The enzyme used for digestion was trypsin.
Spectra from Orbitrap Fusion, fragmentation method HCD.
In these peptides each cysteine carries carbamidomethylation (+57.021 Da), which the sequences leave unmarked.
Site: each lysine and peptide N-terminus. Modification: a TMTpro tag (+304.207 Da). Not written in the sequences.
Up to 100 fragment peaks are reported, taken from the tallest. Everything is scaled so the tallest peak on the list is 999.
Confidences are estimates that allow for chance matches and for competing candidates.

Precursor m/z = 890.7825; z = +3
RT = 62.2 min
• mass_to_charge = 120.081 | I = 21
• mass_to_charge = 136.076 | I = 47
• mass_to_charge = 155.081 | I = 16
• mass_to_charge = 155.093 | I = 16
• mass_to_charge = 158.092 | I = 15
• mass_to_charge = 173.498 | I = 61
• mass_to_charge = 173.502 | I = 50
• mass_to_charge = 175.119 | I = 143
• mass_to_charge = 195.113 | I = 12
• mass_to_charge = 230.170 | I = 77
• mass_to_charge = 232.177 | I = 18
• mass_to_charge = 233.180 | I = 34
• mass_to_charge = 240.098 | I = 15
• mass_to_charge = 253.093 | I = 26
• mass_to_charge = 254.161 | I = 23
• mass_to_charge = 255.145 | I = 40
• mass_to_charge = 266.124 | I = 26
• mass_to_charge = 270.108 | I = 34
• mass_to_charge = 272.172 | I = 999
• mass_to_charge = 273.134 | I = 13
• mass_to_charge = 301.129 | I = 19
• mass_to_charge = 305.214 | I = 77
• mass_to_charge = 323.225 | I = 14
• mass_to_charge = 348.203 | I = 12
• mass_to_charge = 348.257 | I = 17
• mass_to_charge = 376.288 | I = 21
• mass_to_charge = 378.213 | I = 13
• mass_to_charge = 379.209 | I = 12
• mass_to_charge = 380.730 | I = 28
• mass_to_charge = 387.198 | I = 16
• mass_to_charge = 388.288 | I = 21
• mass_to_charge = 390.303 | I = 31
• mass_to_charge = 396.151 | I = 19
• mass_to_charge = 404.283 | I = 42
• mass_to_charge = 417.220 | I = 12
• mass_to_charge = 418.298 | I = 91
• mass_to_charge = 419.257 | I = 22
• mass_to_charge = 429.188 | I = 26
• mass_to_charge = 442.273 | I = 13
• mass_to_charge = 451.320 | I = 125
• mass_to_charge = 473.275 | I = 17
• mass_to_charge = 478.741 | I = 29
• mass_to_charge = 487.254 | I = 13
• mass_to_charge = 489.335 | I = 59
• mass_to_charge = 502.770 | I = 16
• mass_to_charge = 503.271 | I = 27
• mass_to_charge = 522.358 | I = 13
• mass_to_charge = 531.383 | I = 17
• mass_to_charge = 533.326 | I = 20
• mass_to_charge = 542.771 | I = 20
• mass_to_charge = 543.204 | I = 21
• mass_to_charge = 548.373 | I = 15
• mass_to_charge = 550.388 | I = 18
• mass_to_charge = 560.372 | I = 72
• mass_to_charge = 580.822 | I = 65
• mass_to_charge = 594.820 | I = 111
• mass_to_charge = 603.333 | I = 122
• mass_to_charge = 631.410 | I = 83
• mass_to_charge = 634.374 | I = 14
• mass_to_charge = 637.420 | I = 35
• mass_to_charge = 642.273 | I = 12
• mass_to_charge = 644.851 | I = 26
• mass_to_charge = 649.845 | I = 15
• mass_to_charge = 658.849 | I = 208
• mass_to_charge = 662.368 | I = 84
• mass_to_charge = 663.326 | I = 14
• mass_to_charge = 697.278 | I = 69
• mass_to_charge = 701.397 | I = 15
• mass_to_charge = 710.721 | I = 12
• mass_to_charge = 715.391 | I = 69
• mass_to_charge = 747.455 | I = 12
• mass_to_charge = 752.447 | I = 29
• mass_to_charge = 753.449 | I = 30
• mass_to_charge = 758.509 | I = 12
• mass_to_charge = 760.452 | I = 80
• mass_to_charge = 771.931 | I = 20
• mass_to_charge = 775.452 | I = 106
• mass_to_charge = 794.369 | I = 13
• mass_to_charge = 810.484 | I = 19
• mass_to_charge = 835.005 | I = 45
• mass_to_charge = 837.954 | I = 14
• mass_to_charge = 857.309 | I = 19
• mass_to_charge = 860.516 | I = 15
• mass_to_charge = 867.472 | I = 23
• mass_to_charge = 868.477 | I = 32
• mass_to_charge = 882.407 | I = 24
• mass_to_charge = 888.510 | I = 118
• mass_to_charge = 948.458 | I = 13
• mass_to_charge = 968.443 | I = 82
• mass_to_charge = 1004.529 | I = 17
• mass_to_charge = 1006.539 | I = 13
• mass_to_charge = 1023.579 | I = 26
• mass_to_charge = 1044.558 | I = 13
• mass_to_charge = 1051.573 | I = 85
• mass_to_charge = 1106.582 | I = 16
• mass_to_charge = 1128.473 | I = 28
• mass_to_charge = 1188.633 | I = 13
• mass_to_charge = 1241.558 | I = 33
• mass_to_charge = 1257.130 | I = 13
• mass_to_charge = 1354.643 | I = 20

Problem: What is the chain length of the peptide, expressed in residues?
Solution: It contains 21 residues.

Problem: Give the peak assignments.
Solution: 175.119 (y1+ +R), 272.172 (y2+ +P), 387.198 (y3+ +D), 968.443 (y9+), 1128.473 (y10+ +C), 1241.558 (y11+ +L), 1354.643 (y12+ +I), 418.298 (b1+ +L), 489.335 (b2+ +A), 560.372 (b3+ +A), 631.410 (b4+ +A), 760.452 (b5+ +E), 888.510 (b6+ +Q), 1051.573 (b7+ +Y), 1188.633 (b8+ +H), 594.820 (b8++), 658.849 (b9++ +Q), 715.391 (b10++ +I), 771.931 (b11++ +L), 158.092 (y1-NH3+), 254.161 (y2-H2O+), 255.145 (y2-NH3+), 649.845 (b9-H2O++), 390.303 (a1+), 860.516 (a6+), 1023.579 (a7+), 155.081 (internal PG), 266.124 (internal HQ), 273.134 (internal YH-CO), 301.129 (internal YH), 379.209 (internal HQI), 429.188 (internal QYH), 543.204 (internal PSQDD), 136.076 (imm(Y)), 305.214 (whole tag)

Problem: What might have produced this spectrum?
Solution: LAAAEQYHQILCPGPSQDDPR (prob. 99%)
Probable second peptide in the scan: VEELPGDSGVEFTHDDSVK/3 at m/z 890.12, with 451.320 (y1+), 533.326 (b2+), 550.388 (y2+), 637.420 (y3+), 662.368 (b3+), 752.447 (y4+), 775.452 (b4+), 867.472 (y5+), 1004.529 (y6+), 1044.558 (b7+)